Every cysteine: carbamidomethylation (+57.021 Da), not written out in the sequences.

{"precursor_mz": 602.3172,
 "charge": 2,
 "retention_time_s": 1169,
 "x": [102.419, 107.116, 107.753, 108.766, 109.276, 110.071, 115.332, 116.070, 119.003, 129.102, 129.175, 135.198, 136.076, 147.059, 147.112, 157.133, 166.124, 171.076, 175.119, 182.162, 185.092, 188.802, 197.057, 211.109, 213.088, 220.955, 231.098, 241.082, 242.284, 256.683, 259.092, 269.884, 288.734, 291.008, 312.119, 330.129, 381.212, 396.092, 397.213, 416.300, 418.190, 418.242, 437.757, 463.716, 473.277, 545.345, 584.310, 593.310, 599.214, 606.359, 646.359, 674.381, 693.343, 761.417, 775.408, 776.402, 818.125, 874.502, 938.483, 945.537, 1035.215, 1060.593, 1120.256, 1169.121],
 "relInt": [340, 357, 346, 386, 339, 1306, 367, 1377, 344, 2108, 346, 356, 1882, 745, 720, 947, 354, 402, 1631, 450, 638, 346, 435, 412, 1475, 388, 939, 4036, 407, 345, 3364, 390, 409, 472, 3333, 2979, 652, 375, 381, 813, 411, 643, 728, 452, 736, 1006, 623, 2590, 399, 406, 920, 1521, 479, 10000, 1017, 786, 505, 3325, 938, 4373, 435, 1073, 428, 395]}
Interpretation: [Acetyl]-TDAISEEKLR
Certainty: very strong
Mods: acetylation on the N-terminus
Backbone bonds with an ion: 7 of 9
Species: Homo sapiens
Neutral mass: 1202.620 Da
Residues whose order the peaks leave open: T1-D2, K8-L9
Assignments: 175.119 = y1; 416.300 = y3; 545.345 = y4; 674.381 = y5; 761.417 = y6; 381.212 = y6 2+; 874.502 = y7; 437.757 = y7 2+; 945.537 = y8; 473.277 = y8 2+; 259.092 = b2; 330.129 = b3; 241.082 = b2-H2O; 312.119 = b3-H2O; 116.070 = a1; 231.098 = a2; 593.310 = precursor-H2O 2+

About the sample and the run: Species sampled: Homo sapiens. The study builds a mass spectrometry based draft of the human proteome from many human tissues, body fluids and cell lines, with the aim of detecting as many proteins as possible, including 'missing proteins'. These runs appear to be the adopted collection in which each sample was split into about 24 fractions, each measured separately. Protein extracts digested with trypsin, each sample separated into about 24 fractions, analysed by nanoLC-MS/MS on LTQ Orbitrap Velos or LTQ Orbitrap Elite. The digest was prepared with trypsin. Fragmentation was carried out by HCD.